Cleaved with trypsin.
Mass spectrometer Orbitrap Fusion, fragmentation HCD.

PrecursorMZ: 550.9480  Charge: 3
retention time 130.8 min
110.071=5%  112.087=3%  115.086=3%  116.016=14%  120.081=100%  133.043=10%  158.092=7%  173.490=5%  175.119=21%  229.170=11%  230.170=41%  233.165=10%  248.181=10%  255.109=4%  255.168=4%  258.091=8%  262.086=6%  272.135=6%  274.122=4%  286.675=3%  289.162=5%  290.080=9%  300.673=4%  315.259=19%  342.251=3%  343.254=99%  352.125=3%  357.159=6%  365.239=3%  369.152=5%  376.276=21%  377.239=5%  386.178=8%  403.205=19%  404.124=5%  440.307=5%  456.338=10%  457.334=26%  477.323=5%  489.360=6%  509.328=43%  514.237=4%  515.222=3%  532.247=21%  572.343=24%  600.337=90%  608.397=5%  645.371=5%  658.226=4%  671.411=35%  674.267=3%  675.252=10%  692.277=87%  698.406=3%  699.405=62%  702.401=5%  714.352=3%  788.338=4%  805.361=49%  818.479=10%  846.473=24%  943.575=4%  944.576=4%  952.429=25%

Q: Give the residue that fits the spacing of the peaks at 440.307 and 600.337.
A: gap=160.030; residue=cysteine (C) with carbamidomethylation; residue mass=160.031

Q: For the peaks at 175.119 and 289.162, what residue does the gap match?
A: That is a gap of 114.043, so it matches asparagine (N) (residue mass 114.043).

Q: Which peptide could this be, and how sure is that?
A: [TMT6plex]-LPC[Carbamidomethyl]VFIC[Carbamidomethyl]ENNR (99%)

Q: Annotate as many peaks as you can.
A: 175.119 y1; 289.162 y2; 403.205 y3; 532.247 y4; 692.277 y5; 805.361 y6; 952.429 y7; 343.254 b1; 440.307 b2; 600.337 b3; 699.405 b4; 846.473 b5; 158.092 y1-NH3; 272.135 y2-NH3; 386.178 y3-NH3; 514.237 y4-H2O; 515.222 y4-NH3; 674.267 y5-H2O; 675.252 y5-NH3; 788.338 y6-NH3; 315.259 a1; 572.343 a3; 671.411 a4; 818.479 a5; 258.091 int. PC[Carbamidomethyl]; 262.086 int. C[Carbamidomethyl]E-CO; 274.122 int. IC[Carbamidomethyl]; 290.080 int. C[Carbamidomethyl]E; 357.159 int. PC[Carbamidomethyl]V; 404.124 int. C[Carbamidomethyl]EN; 112.087 Imm-R-NH3; 120.081 Imm-F; 133.043 Imm-C(cam); 230.170 intact tag

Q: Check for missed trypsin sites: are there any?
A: The peptide contains none.

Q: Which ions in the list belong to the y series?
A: y1, y2, y3, y4, y5, y6 and y7.

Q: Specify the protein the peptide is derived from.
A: Pyruvate dehydrogenase E1 component subunit alpha, somatic form, mitochondrial (PDHA1, P29804), residues 215 to 225; the same sequence is also encoded elsewhere (other genes: 1).

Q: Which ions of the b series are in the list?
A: b1, b2, b3, b4 and b5.